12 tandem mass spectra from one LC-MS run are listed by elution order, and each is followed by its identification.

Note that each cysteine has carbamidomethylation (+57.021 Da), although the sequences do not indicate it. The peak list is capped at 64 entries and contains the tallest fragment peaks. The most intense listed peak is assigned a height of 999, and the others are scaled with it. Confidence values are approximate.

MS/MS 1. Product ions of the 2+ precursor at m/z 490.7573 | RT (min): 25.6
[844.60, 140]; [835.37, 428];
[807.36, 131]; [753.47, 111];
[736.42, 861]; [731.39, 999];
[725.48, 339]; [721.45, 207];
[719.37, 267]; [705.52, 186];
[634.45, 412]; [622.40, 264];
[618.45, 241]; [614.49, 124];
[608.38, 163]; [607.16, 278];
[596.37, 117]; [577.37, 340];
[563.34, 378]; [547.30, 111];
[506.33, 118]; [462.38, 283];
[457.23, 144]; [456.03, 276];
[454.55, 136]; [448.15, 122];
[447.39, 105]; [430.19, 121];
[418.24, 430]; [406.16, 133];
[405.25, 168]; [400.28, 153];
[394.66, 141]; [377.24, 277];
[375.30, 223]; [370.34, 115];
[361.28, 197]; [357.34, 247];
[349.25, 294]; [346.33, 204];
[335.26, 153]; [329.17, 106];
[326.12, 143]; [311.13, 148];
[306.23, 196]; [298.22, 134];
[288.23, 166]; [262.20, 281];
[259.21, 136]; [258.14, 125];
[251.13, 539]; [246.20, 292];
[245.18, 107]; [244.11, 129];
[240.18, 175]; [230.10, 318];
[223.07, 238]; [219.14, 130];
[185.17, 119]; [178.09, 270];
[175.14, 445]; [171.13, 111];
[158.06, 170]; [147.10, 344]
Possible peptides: {"SSTAATLSSR": 0.99}
Calculated monoisotopic mass: 979.4934 Da
Explained intensity: 25%
Neutral mass: 979.500 Da
Explained peaks: 147.10 (a2), 175.14 (y1 or b2), 258.14 (b3-H2O), 262.20 (y2), 329.17 (b4-H2O), 349.25 (y3), 400.28 (b5-H2O), 418.24 (b5), 447.39 (y9++), 462.38 (y4), 563.34 (y5), 634.45 (y6), 705.52 (y7), 719.37 (b8)

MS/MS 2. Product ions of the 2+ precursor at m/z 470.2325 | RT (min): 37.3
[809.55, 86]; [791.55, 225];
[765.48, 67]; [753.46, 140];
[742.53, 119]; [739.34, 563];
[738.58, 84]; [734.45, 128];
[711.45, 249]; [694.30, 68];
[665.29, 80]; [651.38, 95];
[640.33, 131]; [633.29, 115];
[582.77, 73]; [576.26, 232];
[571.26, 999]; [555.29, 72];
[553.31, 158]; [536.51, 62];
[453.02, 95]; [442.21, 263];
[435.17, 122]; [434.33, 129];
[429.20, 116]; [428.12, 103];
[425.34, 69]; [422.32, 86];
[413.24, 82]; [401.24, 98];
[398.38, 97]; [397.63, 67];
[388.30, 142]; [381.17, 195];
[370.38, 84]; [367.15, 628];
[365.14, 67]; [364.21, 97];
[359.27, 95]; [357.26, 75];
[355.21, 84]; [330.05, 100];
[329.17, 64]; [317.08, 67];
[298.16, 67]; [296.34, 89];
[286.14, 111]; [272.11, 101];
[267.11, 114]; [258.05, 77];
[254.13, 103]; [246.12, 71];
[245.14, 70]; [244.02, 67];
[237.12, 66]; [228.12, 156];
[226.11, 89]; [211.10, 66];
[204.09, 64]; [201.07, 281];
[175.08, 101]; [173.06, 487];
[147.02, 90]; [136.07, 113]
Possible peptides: {"SLYGDSAAR": 0.98}
Calculated monoisotopic mass: 938.4458 Da
Explained intensity: 26%
Protein: Arginine N-methyltransferase, putative (CGC20_27380, A0A451EJR0)
Neutral mass: 938.450 Da
Explained peaks: 136.07 (Y immonium), 173.06 (a2), 175.08 (y1), 201.07 (b2), 228.12 (y2-H2O), 246.12 (y2), 317.08 (y3), 364.21 (b3), 370.38 (y7++), 576.26 (y6), 694.30 (b7), 739.34 (y7), 765.48 (b8)

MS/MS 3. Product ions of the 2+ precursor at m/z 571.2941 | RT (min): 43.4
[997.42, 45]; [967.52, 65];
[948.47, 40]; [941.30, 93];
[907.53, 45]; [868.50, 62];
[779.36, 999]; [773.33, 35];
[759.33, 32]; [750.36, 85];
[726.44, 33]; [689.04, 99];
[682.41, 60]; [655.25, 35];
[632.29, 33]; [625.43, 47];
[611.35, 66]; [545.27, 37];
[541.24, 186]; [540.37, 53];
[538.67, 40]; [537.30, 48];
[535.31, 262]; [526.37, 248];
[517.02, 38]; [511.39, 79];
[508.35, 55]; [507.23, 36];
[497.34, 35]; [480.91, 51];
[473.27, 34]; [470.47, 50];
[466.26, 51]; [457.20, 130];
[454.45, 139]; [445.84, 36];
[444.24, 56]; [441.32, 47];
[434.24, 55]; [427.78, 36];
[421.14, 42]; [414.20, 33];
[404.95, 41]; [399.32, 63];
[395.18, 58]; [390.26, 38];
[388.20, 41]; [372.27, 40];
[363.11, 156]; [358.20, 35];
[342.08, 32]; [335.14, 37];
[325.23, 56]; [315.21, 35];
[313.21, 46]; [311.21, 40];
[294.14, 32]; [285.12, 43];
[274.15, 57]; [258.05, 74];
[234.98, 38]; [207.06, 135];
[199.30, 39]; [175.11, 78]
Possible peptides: {"AYQPGVDVHR": 0.99}
Calculated monoisotopic mass: 1140.5676 Da
Explained intensity: 42%
Protein: 3-oxo-5-alpha-steroid 4-dehydrogenase family protein (CGC20_26380, A0A3Q8INK5)
Neutral mass: 1140.574 Da
Explained peaks: 175.11 (y1), 207.06 (a2), 234.98 (b2), 335.14 (a3), 363.11 (b3), 454.45 (y8++), 508.35 (y4-H2O), 526.37 (y4), 625.43 (y5), 682.41 (y6), 779.36 (y7), 907.53 (y8), 967.52 (b9)

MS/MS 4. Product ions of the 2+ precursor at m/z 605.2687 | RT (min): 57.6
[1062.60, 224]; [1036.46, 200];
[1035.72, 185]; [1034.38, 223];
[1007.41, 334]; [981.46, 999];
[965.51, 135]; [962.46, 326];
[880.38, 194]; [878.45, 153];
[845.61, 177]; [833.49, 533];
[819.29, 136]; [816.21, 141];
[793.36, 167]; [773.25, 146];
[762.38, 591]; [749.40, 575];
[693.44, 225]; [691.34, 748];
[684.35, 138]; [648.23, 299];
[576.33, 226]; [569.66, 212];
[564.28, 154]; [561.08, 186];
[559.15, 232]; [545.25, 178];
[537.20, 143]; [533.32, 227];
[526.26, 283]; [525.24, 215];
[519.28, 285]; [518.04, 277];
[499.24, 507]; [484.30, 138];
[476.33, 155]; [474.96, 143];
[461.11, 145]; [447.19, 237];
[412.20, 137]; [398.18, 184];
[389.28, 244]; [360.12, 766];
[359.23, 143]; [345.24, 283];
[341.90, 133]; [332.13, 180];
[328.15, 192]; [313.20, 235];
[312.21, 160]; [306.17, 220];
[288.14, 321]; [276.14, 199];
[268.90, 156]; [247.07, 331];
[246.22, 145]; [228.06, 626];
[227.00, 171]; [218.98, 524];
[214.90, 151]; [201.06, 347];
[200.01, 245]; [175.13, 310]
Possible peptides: {"AMEETENVMR": 0.99}
Calculated monoisotopic mass: 1208.5166 Da
Explained intensity: 21%
Neutral mass: 1208.523 Da
Explained peaks: 175.13 (y1 or a2), 288.14 (y2-H2O), 306.17 (y2), 332.13 (b3), 461.11 (b4), 519.28 (y4), 648.23 (y5), 691.34 (b6), 749.40 (y6), 878.45 (y7), 1007.41 (y8)

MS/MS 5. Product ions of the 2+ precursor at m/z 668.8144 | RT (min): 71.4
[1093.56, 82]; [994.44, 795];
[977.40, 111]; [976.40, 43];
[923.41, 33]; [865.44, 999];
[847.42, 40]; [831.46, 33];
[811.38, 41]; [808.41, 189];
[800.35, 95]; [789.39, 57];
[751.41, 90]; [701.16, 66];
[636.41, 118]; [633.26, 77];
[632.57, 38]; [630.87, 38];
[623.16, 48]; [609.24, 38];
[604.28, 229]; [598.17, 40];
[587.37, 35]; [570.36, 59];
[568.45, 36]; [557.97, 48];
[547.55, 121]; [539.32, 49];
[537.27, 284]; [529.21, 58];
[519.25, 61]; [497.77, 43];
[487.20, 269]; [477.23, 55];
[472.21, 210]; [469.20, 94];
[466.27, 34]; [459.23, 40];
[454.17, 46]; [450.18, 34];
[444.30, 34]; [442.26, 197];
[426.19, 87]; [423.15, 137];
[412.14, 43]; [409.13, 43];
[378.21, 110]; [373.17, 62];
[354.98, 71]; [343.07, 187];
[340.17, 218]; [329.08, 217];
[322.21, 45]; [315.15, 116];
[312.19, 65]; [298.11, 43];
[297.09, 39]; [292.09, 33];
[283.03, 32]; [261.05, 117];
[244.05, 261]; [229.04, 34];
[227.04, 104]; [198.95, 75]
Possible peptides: {"DGAVEGGDVNTFR": 0.99}
Calculated monoisotopic mass: 1335.6055 Da
Explained intensity: 60%
Neutral mass: 1335.614 Da
Explained peaks: 227.04 (b3-NH3), 244.05 (b3), 315.15 (a4), 322.21 (y2), 343.07 (b4), 423.15 (y3), 444.30 (a5), 454.17 (b5-H2O), 472.21 (b5), 497.77 (y9++), 519.25 (y4-H2O), 529.21 (b6), 537.27 (y4), 547.55 (y10++), 636.41 (y5), 701.16 (b8), 751.41 (y6), 800.35 (b9), 808.41 (y7), 847.42 (y8-H2O), 865.44 (y8), 976.40 (y9-H2O), 977.40 (y9-NH3), 994.44 (y9), 1093.56 (y10)

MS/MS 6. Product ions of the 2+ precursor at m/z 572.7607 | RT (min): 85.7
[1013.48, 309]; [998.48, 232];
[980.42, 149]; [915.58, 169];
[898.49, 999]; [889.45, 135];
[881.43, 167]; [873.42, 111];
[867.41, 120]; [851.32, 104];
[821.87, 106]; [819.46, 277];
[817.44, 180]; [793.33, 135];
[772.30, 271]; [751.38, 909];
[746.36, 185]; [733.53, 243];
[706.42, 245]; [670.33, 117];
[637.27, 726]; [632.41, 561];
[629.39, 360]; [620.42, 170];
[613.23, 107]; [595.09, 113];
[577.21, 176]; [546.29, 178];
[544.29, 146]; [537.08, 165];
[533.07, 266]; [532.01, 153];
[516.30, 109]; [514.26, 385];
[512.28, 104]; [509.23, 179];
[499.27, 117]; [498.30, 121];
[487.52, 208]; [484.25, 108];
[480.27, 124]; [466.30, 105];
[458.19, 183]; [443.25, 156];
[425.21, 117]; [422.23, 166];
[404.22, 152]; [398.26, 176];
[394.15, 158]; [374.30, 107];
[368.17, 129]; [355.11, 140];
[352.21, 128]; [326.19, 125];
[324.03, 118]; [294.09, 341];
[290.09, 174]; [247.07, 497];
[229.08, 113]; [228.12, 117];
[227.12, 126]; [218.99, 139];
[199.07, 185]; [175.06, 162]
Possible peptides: {"MDFNSQQFK": 0.99}
Calculated monoisotopic mass: 1143.5019 Da
Explained intensity: 39%
Neutral mass: 1143.507 Da
Explained peaks: 218.99 (a2), 247.07 (b2), 294.09 (y2), 394.15 (b3), 404.22 (y3-H2O), 422.23 (y3), 577.21 (b5-H2O), 637.27 (y5), 751.38 (y6), 851.32 (b7), 881.43 (y7-NH3), 898.49 (y7), 980.42 (b8-H2O), 998.48 (b8), 1013.48 (y8)

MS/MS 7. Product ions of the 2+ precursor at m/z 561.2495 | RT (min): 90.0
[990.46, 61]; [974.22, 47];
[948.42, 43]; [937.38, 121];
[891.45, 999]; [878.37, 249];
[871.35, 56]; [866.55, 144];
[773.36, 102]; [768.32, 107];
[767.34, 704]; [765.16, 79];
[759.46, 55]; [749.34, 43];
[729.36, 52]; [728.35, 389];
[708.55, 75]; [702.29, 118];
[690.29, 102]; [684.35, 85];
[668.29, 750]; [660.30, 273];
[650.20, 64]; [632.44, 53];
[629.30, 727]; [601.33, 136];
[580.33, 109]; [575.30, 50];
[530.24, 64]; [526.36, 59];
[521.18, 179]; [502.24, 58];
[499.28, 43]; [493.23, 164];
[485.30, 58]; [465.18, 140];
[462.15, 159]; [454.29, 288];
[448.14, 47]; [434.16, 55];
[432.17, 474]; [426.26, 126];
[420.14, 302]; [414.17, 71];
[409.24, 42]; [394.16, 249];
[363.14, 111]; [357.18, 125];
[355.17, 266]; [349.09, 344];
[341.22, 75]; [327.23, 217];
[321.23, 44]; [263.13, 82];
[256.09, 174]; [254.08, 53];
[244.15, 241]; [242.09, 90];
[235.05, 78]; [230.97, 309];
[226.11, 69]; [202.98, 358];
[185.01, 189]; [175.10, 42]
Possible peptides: {"CGMLIDPCR": 0.90}
Calculated monoisotopic mass: 1120.4828 Da
Explained intensity: 16%
Neutral mass: 1120.484 Da
Explained peaks: 175.10 (y1), 321.23 (a3), 349.09 (b3), 414.17 (y3-H2O), 432.17 (y3), 434.16 (a4), 462.15 (b4), 530.24 (y4-NH3), 575.30 (b5), 660.30 (y5), 690.29 (b6), 773.36 (y6)

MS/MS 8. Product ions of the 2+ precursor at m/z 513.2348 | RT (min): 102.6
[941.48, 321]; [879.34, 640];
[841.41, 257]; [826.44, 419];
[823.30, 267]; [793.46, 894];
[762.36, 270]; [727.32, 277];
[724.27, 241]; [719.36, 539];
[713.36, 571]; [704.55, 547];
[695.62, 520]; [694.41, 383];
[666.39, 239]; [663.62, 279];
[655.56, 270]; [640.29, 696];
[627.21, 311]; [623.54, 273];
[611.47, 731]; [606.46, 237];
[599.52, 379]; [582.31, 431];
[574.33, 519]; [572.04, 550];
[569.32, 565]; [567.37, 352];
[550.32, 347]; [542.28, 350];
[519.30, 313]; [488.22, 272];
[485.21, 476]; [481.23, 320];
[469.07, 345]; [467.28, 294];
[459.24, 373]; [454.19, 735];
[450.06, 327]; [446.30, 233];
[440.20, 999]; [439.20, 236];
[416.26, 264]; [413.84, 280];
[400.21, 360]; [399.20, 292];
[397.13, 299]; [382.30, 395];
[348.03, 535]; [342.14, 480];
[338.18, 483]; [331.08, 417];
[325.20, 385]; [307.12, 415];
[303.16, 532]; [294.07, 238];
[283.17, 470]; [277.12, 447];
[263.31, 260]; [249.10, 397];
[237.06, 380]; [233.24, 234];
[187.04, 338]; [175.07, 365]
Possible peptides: {"[Acetyl]-AANCIFCK": 0.90}
Calculated monoisotopic mass: 1024.4470 Da
Explained intensity: 15%
Protein: HIT domain family protein (CGC20_38830, A0A3S7WSU6)
Neutral mass: 1024.455 Da
Explained peaks: 307.12 (y2), 454.19 (y3), 459.24 (b4), 567.37 (y4), 719.36 (b6), 727.32 (y5), 823.30 (y6-H2O), 841.41 (y6), 879.34 (b7)

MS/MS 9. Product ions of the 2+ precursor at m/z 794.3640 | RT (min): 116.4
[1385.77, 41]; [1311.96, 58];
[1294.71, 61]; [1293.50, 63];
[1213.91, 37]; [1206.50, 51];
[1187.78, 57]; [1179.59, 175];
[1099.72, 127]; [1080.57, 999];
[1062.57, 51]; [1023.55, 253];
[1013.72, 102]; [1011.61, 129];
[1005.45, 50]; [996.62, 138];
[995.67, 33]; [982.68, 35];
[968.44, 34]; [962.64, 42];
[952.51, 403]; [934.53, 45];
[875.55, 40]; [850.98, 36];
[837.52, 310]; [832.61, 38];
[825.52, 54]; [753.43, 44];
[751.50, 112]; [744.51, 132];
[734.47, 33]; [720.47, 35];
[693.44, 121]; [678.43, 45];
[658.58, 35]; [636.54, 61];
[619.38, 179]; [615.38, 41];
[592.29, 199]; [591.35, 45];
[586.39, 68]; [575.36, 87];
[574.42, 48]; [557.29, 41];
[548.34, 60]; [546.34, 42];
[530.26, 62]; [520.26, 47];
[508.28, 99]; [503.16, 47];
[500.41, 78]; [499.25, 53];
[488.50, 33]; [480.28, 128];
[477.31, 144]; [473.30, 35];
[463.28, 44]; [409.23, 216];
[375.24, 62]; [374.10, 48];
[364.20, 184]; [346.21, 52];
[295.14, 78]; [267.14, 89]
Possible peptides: {"FFNVGADGSTDLCGK": 0.99}
Calculated monoisotopic mass: 1586.7035 Da
Explained intensity: 69%
Neutral mass: 1586.713 Da
Explained peaks: 267.14 (a2), 295.14 (b2), 346.21 (y3-H2O), 364.20 (y3), 409.23 (b3), 477.31 (y4), 480.28 (a4), 508.28 (b4), 548.34 (b5-NH3), 574.42 (y5-H2O), 575.36 (y5-NH3), 592.29 (y5), 619.38 (b6-NH3), 636.54 (b6), 693.44 (y6), 734.47 (b7-NH3), 751.50 (b7), 837.52 (y8), 934.53 (y9-H2O), 952.51 (y9), 996.62 (b10), 1005.45 (y10-H2O), 1023.55 (y10), 1062.57 (y11-H2O), 1080.57 (y11), 1179.59 (y12), 1206.50 (b12-H2O), 1293.50 (y13)

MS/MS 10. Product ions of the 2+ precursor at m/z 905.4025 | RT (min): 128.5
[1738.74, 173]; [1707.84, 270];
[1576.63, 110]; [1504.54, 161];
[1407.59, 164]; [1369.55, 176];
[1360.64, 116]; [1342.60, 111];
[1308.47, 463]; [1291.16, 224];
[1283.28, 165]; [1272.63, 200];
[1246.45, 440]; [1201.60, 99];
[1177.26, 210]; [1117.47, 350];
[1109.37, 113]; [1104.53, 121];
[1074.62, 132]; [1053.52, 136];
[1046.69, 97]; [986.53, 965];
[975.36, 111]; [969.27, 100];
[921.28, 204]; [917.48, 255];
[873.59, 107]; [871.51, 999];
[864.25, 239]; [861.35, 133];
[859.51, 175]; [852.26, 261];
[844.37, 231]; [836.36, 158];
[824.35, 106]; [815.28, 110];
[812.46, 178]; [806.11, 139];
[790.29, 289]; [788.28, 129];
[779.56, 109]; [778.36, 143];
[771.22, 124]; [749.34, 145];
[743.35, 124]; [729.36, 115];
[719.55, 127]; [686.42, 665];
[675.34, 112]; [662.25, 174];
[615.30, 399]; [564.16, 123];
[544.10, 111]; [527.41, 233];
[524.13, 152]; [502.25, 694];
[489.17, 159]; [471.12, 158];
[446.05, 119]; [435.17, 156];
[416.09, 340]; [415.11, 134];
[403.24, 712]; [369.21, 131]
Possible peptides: {"EMDGMEMDGQAIVVER": 0.99}
Calculated monoisotopic mass: 1808.7743 Da
Explained intensity: 45%
Neutral mass: 1808.790 Da
Explained peaks: 403.24 (y3), 415.11 (b4-H2O), 502.25 (y4), 564.16 (b5), 615.30 (y5), 686.42 (y6), 824.35 (b7), 871.51 (y8), 921.28 (b8-H2O), 986.53 (y9), 1117.47 (y10), 1246.45 (y11), 1308.47 (b12), 1360.64 (y12-NH3), 1407.59 (b13)

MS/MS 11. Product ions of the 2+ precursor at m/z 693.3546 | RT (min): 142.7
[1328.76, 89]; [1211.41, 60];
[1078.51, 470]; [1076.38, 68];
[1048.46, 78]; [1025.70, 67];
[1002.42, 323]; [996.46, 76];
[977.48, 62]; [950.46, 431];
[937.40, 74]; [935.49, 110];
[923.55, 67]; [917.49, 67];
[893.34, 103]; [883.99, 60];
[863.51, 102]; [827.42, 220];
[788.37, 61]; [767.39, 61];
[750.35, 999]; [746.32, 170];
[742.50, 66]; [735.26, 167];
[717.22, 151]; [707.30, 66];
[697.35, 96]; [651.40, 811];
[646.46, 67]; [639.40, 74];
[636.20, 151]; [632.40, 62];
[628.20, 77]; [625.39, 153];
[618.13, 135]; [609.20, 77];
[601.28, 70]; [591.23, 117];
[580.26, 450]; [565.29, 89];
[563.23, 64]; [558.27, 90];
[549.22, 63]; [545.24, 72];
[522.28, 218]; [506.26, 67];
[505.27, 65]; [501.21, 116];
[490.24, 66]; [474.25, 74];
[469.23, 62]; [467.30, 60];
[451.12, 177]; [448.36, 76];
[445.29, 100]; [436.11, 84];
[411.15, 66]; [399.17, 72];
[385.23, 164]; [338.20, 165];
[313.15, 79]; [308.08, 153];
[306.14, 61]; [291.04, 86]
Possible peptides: {"FCQSLVAELYR": 0.99}
Calculated monoisotopic mass: 1384.6809 Da
Explained intensity: 57%
Neutral mass: 1384.695 Da
Explained peaks: 291.04 (b2-NH3), 308.08 (b2), 338.20 (y2), 436.11 (b3), 451.12 (y3), 505.27 (b4-H2O), 506.26 (b4-NH3), 563.23 (y4-NH3), 580.26 (y4), 618.13 (b5-H2O), 636.20 (b5), 651.40 (y5), 707.30 (a6), 717.22 (b6-H2O), 735.26 (b6), 750.35 (y6), 788.37 (b7-H2O), 863.51 (y7), 917.49 (b8-H2O), 935.49 (b8), 950.46 (y8), 1048.46 (b9), 1078.51 (y9), 1211.41 (b10)

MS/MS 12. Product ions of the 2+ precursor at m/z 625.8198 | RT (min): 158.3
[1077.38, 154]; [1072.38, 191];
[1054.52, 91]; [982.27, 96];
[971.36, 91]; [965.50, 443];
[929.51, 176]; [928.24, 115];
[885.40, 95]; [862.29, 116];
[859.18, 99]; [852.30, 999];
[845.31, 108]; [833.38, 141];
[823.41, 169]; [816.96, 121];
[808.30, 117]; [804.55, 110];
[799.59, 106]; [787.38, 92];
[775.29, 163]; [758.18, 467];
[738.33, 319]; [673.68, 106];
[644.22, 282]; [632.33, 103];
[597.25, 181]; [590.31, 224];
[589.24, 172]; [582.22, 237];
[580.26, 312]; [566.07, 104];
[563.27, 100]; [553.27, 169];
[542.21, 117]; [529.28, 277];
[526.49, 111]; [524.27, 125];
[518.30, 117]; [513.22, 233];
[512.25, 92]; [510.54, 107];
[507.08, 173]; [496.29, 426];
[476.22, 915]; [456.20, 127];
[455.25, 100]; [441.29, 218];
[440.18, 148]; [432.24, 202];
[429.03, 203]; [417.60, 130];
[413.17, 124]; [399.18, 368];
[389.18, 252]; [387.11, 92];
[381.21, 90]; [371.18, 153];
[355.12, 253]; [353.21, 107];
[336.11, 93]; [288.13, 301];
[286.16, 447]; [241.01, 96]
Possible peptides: {"GDILNMMSTLR": 0.99}
Calculated monoisotopic mass: 1249.6159 Da
Explained intensity: 43%
Protein: Actin interacting protein-like protein (CGC20_18100, A0A3Q8IEJ5)
Neutral mass: 1249.625 Da
Explained peaks: 286.16 (b3), 288.13 (y2), 371.18 (a4 or y3-H2O), 381.21 (b4-H2O), 389.18 (y3), 399.18 (b4), 476.22 (y4), 513.22 (b5), 589.24 (y5-H2O), 597.25 (y10++), 644.22 (b6), 738.33 (y6), 775.29 (b7), 845.31 (b8-NH3), 852.30 (y7), 862.29 (b8), 965.50 (y8)

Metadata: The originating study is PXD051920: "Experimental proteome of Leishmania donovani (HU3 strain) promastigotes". Sample origin: Leishmania donovani. Sample conditions: strain: HU3; material: promastigote cells; time: mid-logarithmic growth phase; medium: RPMI with 10% fetal bovine serum and hemin. Proteins were digested with trypsin. Instrument of acquisition: LTQ Orbitrap Velos. Fragment m/z values are accurate only to about 0.5.